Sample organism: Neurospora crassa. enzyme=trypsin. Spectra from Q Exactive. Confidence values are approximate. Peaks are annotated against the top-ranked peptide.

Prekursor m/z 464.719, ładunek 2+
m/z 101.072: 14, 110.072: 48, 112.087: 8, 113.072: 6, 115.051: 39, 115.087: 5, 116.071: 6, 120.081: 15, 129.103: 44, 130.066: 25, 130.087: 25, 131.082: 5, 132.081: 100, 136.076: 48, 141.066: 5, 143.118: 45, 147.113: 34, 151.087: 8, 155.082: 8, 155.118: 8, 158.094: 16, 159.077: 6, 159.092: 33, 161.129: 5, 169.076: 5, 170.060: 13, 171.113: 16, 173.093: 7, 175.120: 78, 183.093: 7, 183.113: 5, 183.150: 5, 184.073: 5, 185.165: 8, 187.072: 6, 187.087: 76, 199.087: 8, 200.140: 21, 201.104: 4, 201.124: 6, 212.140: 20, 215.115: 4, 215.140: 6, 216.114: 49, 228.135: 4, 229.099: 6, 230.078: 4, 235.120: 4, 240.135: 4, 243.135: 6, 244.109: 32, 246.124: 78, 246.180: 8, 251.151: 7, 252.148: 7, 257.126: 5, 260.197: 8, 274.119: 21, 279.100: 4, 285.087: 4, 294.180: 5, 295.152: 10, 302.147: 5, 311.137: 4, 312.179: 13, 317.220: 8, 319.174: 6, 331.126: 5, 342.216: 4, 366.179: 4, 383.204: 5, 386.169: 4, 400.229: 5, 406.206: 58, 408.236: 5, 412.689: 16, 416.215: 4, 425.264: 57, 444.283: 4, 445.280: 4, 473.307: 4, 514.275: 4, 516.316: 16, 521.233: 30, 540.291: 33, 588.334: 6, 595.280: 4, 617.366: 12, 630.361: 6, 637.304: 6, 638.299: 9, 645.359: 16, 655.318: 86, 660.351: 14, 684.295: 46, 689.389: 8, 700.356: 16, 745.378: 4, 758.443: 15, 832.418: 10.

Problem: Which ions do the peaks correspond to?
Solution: 175.120 (y1), 312.179 (y2), 425.264 (y3), 540.291 (y4), 655.318 (y5), 274.119 (b2), 158.094 (y1-17), 295.152 (y2-17), 408.236 (y3-17), 637.304 (y5-18), 412.689 (y6-17^2), 246.124 (a2), 366.179 (DLH internal), 110.072 (imm. H), 112.087 (imm. R-17), 159.092 (imm. W)

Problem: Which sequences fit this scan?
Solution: SWDDLHR
Estimated probability: 0.99